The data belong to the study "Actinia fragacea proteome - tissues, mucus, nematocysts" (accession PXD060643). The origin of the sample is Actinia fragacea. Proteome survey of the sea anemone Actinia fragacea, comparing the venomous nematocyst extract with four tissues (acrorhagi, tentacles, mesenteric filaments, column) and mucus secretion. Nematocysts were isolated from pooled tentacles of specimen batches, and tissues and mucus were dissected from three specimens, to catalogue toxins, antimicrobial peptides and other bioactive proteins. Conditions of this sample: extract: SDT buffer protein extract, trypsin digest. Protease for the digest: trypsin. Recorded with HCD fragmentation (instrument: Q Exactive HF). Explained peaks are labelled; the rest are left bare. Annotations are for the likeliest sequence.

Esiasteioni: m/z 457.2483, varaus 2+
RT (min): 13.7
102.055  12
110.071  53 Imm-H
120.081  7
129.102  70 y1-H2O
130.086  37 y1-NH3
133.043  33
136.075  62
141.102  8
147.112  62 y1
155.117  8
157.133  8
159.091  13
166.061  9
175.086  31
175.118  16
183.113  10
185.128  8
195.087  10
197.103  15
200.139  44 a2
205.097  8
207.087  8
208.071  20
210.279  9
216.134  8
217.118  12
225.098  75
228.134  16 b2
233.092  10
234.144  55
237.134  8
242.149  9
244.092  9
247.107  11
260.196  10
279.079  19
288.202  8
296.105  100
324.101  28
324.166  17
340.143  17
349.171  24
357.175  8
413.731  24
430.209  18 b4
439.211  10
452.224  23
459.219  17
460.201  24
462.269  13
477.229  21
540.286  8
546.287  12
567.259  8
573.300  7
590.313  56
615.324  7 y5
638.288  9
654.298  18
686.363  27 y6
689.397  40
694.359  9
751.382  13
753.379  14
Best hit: NLAMHVTK, 95%
Mods: none | Calculated mass: 912.4851 Da | Share of listed intensity explained: 24% | Cleavages seen: 4 of 7 | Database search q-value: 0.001 | Order not shown by the fragments: N1-L2, H5-T7